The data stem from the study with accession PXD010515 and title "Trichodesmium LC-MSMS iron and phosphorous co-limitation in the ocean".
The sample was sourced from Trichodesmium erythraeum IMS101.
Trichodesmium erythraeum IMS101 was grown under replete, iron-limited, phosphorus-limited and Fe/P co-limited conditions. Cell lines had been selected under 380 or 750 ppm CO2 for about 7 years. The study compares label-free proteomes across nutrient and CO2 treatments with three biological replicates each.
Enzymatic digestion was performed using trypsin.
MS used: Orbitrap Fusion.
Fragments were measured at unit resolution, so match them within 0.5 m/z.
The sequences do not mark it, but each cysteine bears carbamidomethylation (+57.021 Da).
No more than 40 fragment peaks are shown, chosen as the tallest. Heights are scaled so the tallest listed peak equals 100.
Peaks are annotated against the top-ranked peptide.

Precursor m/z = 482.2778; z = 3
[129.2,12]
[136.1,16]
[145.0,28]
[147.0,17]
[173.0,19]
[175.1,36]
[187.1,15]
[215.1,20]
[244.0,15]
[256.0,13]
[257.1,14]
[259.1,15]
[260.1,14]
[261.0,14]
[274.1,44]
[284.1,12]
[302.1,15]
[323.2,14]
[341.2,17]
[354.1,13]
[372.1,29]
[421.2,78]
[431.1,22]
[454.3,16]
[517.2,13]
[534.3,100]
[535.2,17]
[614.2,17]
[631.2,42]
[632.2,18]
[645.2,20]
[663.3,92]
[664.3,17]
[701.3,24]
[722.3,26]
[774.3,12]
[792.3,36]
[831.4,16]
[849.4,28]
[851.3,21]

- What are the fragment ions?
  147.0: y1
260.1: y2
517.2: y4
259.1: y4 2+
631.2: y5
831.4: y7
341.2: b3
454.3: b4
614.2: b5
701.3: b6
323.2: b3-H2O
632.2: y5 M+1

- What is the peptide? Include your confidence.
  KLVICSINEQIK, probability 99%

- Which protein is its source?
  Anti-sigma factor antagonist (Tery_0920, Q117K6), residues 69 to 80.